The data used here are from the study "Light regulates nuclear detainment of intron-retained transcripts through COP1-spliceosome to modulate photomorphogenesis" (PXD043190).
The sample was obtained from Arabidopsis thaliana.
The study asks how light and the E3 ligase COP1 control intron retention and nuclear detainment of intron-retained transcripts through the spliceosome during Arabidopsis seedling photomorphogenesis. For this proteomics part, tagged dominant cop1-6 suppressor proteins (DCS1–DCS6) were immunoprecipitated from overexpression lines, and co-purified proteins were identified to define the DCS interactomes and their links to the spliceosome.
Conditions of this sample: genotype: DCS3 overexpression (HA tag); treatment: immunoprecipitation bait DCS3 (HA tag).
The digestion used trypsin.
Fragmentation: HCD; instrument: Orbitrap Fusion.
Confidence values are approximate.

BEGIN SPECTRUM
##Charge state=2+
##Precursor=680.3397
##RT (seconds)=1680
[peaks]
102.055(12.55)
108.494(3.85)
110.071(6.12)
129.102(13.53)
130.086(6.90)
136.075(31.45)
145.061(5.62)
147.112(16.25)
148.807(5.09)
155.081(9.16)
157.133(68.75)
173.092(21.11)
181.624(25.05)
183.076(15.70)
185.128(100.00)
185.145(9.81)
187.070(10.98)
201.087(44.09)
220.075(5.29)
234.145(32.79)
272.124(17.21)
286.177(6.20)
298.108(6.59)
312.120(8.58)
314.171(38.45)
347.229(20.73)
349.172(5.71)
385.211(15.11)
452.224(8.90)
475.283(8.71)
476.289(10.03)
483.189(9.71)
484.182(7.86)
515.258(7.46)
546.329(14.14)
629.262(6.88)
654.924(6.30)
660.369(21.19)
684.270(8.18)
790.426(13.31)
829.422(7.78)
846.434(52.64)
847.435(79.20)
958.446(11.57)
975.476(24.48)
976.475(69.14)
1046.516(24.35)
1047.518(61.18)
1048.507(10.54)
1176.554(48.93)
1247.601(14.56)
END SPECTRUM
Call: LAEAEGENAQLSK
Estimated probability: 0.99
Competing matches: -
Calculated mass: 1358.6678 Da
Cleavages seen: 10 of 12
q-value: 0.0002
Precursor neutral mass: 1358.665 Da
Assigned peaks: 102.055 = immonium E; 129.102 = y1-H2O; 130.086 = y1-NH3; 147.112 = y1; 157.133 = a2; 173.092 = int AE-CO; 183.076 = int AE-H2O; 185.128 = b2; 187.070 = int EG; 201.087 = int AE; 234.145 = y2; 272.124 = int AEA; 286.177 = a3; 314.171 = b3; 347.229 = y3; 385.211 = b4; 475.283 = y4; 546.329 = y5; 660.369 = y6; 846.434 = y8; 958.446 = y9-NH3; 975.476 = y9; 1046.516 = y10